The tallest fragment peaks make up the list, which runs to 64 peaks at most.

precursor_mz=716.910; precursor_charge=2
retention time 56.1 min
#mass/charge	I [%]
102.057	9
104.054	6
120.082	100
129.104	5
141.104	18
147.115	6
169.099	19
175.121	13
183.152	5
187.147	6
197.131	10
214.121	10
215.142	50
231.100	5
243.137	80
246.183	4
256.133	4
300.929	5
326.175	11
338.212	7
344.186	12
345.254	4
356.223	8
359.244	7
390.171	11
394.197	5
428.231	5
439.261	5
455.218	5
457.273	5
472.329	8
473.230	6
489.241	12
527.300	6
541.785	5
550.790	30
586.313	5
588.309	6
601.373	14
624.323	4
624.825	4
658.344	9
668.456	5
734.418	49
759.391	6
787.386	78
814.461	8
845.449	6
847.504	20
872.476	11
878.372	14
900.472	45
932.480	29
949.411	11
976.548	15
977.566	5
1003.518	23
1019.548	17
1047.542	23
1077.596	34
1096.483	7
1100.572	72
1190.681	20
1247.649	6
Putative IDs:
- IEITELPYEVVK [99%]
Formula: C67H109N13O21 | Calculated mass: 1431.7861 Da | Bonds covered: 8 of 11 | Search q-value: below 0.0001 | Neutral mass: 1431.805 Da
Marked peaks: b2 = 243.137, a2 = 215.142, y6 = 734.418, y9 = 1077.596, y7 = 847.504, y10 = 1190.681, y8 = 976.548, internal PYEV = 489.241, internal EIT = 344.186, internal EIT-H2O = 326.175, internal PYE = 390.171, imm E = 102.057, b3 = 356.223, b3-H2O = 338.212, y1 = 147.115, internal PYEVV = 588.309, internal EITE = 473.230, b5 = 586.313, b4 = 457.273, y1-H2O = 129.104, b4-H2O = 439.261, y2 = 246.183, y3 = 345.254
Probably mixed in: VRGDVMEIFPASEDELALR [z=3] - y1 = 175.121, y3 = 359.244, b4 = 428.231, y4 = 472.329, b5 = 527.300, y5 = 601.373, b6 = 658.344, b7 = 787.386, y7 = 845.449, b8 = 900.472, y8 = 932.480, y9 = 1003.518, b9 = 1047.542, y10 = 1100.572, y11 = 1247.649

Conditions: Experimental condition: material: bacterial cells; medium: meat simulation medium; time: exponential growth phase. The digest was prepared with trypsin. The mass spectrometer used was Q Exactive HF-X, with HCD as the fragmentation method.